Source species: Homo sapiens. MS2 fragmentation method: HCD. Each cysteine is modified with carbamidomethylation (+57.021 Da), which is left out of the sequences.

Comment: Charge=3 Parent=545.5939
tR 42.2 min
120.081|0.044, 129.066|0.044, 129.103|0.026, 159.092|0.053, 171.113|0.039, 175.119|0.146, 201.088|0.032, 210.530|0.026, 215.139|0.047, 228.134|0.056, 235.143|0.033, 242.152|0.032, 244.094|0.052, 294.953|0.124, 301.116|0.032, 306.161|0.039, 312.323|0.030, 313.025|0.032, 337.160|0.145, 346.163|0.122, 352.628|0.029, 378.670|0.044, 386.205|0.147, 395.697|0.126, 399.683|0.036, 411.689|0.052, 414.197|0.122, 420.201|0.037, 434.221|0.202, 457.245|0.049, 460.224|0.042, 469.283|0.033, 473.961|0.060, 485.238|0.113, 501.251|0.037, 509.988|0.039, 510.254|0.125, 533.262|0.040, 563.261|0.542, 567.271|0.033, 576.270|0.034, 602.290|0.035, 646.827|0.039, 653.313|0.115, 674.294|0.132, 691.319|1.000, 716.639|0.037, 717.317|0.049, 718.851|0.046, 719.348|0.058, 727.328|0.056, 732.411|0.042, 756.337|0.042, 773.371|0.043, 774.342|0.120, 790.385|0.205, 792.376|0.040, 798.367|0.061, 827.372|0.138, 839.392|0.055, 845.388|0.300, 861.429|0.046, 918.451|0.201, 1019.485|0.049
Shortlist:
  AGDGLAMTGAVQEQMR	firm
Theoretical neutral mass: 1633.7552 Da
Bonds covered: 14 of 15
From protein: CDC42 small effector protein 1 (CDC42SE1, Q9NRR8)
Position in protein: 49-64
Order not shown by the fragments: A1-G2
Ions assigned:
ion	m/z
y5	691.319
y4	563.261
b10	845.388
y6	790.385
y3	434.221
y8	918.451
a5	386.205
y1	175.119
y5-H2O(2+)	337.160
b10-H2O	827.372
y5-NH3	674.294
y6(2+)	395.697
y9(2+)	510.254
y5(2+)	346.163
b5	414.197
b9	774.342
b6	485.238
internal VQ	228.134
b3	244.094
a6	457.245
y9	1019.485
b8	717.317
y7	861.429
b2	129.066
y6-NH3	773.371
b9-H2O	756.337
y2	306.161
internal GL	171.113
y9-H2O(2+)	501.251
y11-H2O(2+)	602.290
b4	301.116
internal GLA	242.152